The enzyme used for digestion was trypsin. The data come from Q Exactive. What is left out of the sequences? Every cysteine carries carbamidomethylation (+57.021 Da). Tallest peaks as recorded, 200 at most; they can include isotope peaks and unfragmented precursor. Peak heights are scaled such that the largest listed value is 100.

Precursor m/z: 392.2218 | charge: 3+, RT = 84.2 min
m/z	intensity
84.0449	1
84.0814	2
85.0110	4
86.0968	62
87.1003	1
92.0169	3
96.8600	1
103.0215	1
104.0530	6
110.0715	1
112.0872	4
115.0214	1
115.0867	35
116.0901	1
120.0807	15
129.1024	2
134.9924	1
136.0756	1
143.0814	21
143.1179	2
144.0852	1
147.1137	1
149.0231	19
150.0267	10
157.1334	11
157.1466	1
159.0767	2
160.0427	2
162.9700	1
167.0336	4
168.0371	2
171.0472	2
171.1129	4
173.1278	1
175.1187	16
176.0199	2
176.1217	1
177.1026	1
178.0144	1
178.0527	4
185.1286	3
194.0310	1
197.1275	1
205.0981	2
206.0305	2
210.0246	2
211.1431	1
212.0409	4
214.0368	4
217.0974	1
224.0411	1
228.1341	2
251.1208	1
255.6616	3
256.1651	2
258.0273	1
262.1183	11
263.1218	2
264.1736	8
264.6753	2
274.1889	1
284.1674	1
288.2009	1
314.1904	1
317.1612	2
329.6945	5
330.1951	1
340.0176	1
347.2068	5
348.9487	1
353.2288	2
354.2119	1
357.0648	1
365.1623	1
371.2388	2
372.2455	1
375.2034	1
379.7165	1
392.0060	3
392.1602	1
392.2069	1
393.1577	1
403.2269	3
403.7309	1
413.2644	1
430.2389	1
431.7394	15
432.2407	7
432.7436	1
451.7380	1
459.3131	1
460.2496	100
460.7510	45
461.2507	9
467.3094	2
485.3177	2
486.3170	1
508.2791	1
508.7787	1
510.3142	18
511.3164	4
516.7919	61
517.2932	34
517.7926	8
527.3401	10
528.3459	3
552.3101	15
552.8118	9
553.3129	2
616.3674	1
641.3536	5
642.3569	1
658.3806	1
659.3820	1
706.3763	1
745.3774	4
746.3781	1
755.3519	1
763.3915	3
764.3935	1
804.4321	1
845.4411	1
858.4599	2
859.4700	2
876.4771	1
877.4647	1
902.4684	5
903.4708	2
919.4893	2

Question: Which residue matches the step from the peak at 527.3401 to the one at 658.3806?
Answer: The gap equals 131.0405 and corresponds to methionine (M), which has a residue mass of 131.0405.

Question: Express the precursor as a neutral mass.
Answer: Taking the proton mass 1.00728 off the m/z and then multiplying by 3 gives 1173.644 Da.

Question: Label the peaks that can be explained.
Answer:
imm(L/I)	86.0968
imm(L/I) 13C	87.1003
imm(M)	104.0530
imm(R-17)	112.0872
a2	115.0867
a2 13C	116.0901
imm(F)	120.0807
b2	143.0814
internal LG-28	143.1179
b2 13C	144.0852
internal AL-28	157.1334
internal LG	171.1129
y1	175.1187
y1 13C	176.1217
internal GF-28	177.1026
internal AL	185.1286
internal PV	197.1275
internal GF	205.0981
internal LGG	228.1341
y4-17^2+	255.6616
y4-17^2+ 13C	256.1651
internal GGF	262.1183
internal GGF 13C	263.1218
y4^2+	264.1736
y4^2+ 13C	264.6753
y2-17	314.1904
y5^2+	329.6945
y5^2+ 13C	330.1951
internal PVR	353.2288
internal LGGF	375.2034
internal GGFM	393.1577
y6^2+	403.2269
y6^2+ 13C	403.7309
y3-17	413.2644
y7^2+	431.7394
y7^2+ 13C	432.2407
y7^2+ 13C2	432.7436
y8-17^2+	451.7380
y8^2+	460.2496
y8^2+ 13C	460.7510
y8^2+ 13C2	461.2507
y9-17^2+	508.2791
y9-17^2+ 13C	508.7787
y4-17	510.3142
y4-17 13C	511.3164
y9^2+	516.7919
y9^2+ 13C	517.2932
y9^2+ 13C2	517.7926
y4	527.3401
y4 13C	528.3459
y10^2+	552.3101
y10^2+ 13C	552.8118
y10^2+ 13C2	553.3129
y5-17	641.3536
y5-17 13C	642.3569
y5	658.3806
y5 13C	659.3820
y7-17	845.4411
y8-17	902.4684
y8-17 13C	903.4708
y8	919.4893

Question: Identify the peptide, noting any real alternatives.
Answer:
* AALGGFMPVRR (99%)

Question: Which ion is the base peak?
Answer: m/z 460.2496 corresponds to y8^2+, i.e. the last 8 residues (GGFMPVRR), charge 2+.

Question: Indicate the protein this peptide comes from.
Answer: Pyruvate dehydrogenase E1 component (aceE, Q59637), residues 450 to 460.

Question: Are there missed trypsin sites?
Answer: n = 1; after R10.